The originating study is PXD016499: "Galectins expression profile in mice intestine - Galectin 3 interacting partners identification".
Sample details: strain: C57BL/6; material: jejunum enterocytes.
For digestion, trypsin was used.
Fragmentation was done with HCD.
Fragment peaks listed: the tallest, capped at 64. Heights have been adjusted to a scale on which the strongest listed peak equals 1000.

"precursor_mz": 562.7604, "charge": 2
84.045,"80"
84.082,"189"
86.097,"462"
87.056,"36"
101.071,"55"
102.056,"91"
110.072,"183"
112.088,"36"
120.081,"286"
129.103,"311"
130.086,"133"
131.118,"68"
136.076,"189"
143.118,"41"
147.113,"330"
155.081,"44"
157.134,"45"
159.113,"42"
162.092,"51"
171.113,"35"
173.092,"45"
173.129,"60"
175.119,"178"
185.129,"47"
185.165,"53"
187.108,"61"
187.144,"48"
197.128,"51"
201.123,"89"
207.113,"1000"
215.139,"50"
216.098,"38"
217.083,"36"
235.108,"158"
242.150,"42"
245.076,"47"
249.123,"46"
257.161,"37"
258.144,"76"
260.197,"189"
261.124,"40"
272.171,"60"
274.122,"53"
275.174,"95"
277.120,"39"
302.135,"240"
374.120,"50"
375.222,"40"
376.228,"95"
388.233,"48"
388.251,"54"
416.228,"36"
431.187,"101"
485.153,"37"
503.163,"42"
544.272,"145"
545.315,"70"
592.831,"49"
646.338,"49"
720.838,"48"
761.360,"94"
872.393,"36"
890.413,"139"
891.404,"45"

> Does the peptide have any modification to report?
No, none.

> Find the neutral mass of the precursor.
Mass (neutral) 1123.506 Da, computed as (m/z − 1.00728) × 2.

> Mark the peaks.
147.113 y1
275.174 y2
388.251 y3
646.338 y5
761.360 y6
890.413 y7
235.108 b2
129.103 y1-H2O
130.086 y1-NH3
257.161 y2-H2O
258.144 y2-NH3
872.393 y7-H2O
207.113 a2
217.083 int. ED-CO
242.150 int. IQ
245.076 int. ED
249.123 int. FE-CO
277.120 int. FE
374.120 int. EDE
503.163 int. EDEE
84.045 immonium E-H2O
84.082 immonium K-NH3
86.097 immonium L/I
101.071 immonium Q
102.056 immonium E
120.081 immonium F

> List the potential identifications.
SFEDEEIQK (confidence 0.99)

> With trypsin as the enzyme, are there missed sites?
No missed cleavages.